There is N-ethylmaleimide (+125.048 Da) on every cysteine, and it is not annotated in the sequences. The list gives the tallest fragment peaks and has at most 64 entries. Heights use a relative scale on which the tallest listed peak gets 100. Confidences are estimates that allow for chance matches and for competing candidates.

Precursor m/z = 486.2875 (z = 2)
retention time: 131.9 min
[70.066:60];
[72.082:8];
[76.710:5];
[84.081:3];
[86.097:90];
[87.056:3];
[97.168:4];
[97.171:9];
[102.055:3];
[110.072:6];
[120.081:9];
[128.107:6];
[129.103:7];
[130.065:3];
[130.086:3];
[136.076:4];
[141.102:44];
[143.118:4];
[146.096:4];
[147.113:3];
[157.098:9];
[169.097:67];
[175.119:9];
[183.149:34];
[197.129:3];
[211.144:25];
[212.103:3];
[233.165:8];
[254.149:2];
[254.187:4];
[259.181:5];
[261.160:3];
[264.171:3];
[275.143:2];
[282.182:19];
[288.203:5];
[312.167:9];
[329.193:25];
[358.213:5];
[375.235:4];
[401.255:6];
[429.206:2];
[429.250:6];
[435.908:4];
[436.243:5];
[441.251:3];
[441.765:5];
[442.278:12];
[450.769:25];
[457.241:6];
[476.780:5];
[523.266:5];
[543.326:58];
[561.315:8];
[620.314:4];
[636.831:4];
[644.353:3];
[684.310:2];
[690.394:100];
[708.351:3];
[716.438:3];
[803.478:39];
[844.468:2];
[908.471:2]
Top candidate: APIFTIPGR (almost certain, 99%)
PTMs: none
Molecular formula: C46H74N12O11
Calculated monoisotopic mass: 970.5600 Da
Backbone bonds with an ion: 7 of 8
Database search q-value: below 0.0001
From protein: ATP-dependent RNA helicase DHX8 (pea, A1Z9L3)
Species: Drosophila melanogaster
Order not fixed by the main ion series: P7-G8
Fragment annotation: 70.066 is immonium P | 86.097 is immonium L/I | 120.081 is immonium F | 141.102 is a2 | 169.097 is b2 | 175.119 is y1 | 183.149 is int(PI-CO) | 211.144 is int(PI) | 233.165 is int(IF-CO) | 254.187 is a3 | 261.160 is int(IF) | 264.171 is b3-H2O | 282.182 is b3 | 312.167 is y3-NH3 | 329.193 is y3 | 358.213 is int(PIF) | 401.255 is a4 | 429.250 is b4 | 441.765 is y8-H2O 2+ | 442.278 is y4 | 450.769 is y8 2+ | 543.326 is y5 | 690.394 is y6 | 803.478 is y7
Likely co-fragmented peptide: SPNLHSLM(+15.99)WSIR, charge 3, m/z 486.25; its peaks: 288.203 is y2 | 375.235 is y3 | 561.315 is y4 | 708.351 is y5 | 908.471 is y7

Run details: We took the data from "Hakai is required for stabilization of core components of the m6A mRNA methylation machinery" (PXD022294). The sample was sourced from Drosophila melanogaster. Experimental condition: strain: S2R+; material: cells; genotype: control knockdown (lacZ dsRNA). Proteolysis was carried out with trypsin. Instrument = Q Exactive Plus; fragmentation = HCD.